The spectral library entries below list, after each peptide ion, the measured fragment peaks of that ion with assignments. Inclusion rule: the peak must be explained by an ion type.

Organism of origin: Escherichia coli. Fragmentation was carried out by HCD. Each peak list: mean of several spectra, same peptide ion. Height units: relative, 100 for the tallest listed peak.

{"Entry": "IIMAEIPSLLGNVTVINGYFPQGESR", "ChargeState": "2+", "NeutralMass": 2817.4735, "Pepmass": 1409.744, "mzs": [199.181, 201.087, 203.085, 227.176, 243.134, 262.151, 314.171, 316.169, 332.128, 358.216, 429.253, 448.215, 530.301, 558.296, 582.328, 643.386, 671.381, 673.326, 820.395, 968.546, 983.458, 1040.480, 1074.555, 1154.525, 1267.609, 1366.679, 1467.725, 1566.788, 1680.827, 1737.859, 1850.945, 2131.086, 2148.101], "intensities": [9, 5, 7, 21, 5, 12, 14, 7, 32, 15, 15, 9, 19, 76, 8, 7, 21, 75, 31, 9, 7, 24, 10, 36, 40, 15, 34, 11, 10, 44, 25, 12, 100], "label": ["a2", "AE internal", "MA internal", "b2", "EI internal", "y2", "AEI internal", "IMA internal", "MAE internal", "b3", "b4", "y4", "a5", "b5", "PSLLGN internal", "a6", "b6", "y6", "y7", "b9", "y8", "y9", "y20++", "y10", "y11", "y12", "y13", "y14", "y15", "y16", "y17", "y20-NH3", "y20"]}
ID confidence: 0.99

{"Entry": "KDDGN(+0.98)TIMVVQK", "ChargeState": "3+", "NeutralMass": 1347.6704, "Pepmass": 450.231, "mzs": [101.072, 104.053, 129.102, 130.087, 147.113, 197.129, 200.139, 203.121, 215.139, 228.134, 231.116, 244.129, 257.161, 258.145, 275.172, 327.203, 374.240, 473.308, 513.194, 531.205, 604.349, 614.242, 632.253, 717.437, 727.324, 745.337], "intensities": [19, 50, 86, 17, 34, 18, 42, 28, 33, 39, 34, 11, 29, 46, 40, 12, 62, 66, 39, 25, 100, 52, 55, 13, 12, 27], "label": ["Q immonium", "M immonium", "y1-H2O", "y1-NH3", "y1", "TI-H2O internal", "VQ-CO internal", "MV-CO internal", "TI internal", "VQ internal", "MV internal", "b2", "y2-H2O", "y2-NH3", "y2", "VVQ internal", "y3", "y4", "b5-H2O", "b5", "y5", "b6-H2O", "b6", "y6", "b7-H2O", "b7"]}
ID confidence: 0.99

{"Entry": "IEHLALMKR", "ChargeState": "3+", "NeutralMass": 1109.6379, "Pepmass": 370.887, "mzs": [102.055, 104.053, 110.072, 175.119, 215.139, 223.156, 243.134, 249.098, 251.150, 267.109, 290.178, 303.214, 322.187, 362.182, 366.233, 380.193, 434.256, 434.763, 490.279, 499.284, 547.341, 564.314, 618.375, 731.459], "intensities": [9, 33, 84, 78, 41, 35, 12, 49, 45, 46, 22, 25, 9, 18, 9, 35, 43, 75, 38, 30, 33, 15, 100, 79], "label": ["E immonium", "M immonium", "H immonium", "y1", "a2", "HL-CO internal", "b2", "EH-H2O internal", "HL internal", "EH internal", "y7+++", "y2", "HLA internal", "b3-H2O", "y6++", "b3", "y3", "y7++", "y8-H2O++", "y8++", "y4", "b5", "y5", "y6"]}
ID confidence: 0.99

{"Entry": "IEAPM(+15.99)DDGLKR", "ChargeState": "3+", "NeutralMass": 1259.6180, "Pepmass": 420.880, "mzs": [102.055, 141.102, 143.118, 169.097, 171.113, 175.119, 215.139, 243.134, 245.096, 425.708, 442.235, 465.229, 473.319, 474.234, 477.753, 509.753, 565.268, 588.347, 703.375, 786.409, 850.410], "intensities": [11, 9, 12, 6, 7, 42, 36, 28, 6, 7, 41, 8, 11, 100, 16, 24, 7, 10, 17, 11, 11], "label": ["E immonium", "AP-CO internal", "GL-CO internal", "AP internal", "GL internal", "y1", "a2", "b2", "PM(+15.99) internal", "y7++", "y8-CH4SO++", "y8-H2O++", "y4", "y8++", "y9-CH4SO++", "y9++", "y10-H2O++", "y5", "y6", "y7-CH4SO", "y7"]}
ID confidence: 0.99

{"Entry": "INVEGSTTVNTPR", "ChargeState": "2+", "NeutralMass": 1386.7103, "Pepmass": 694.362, "mzs": [175.119, 183.113, 200.139, 201.123, 211.108, 228.134, 229.117, 272.172, 327.203, 343.161, 487.263, 586.334, 687.378, 788.429, 875.458, 932.479, 1043.512, 1061.522, 1160.589], "intensities": [8, 8, 6, 7, 11, 100, 9, 11, 26, 7, 17, 11, 15, 17, 18, 88, 7, 72, 37], "label": ["y1", "TV-H2O internal", "a2", "TV internal", "b2-NH3", "b2", "VE internal", "y2", "b3", "NVE internal", "y4", "y5", "y6", "y7", "y8", "y9", "y10-H2O", "y10", "y11"]}
ID confidence: 0.99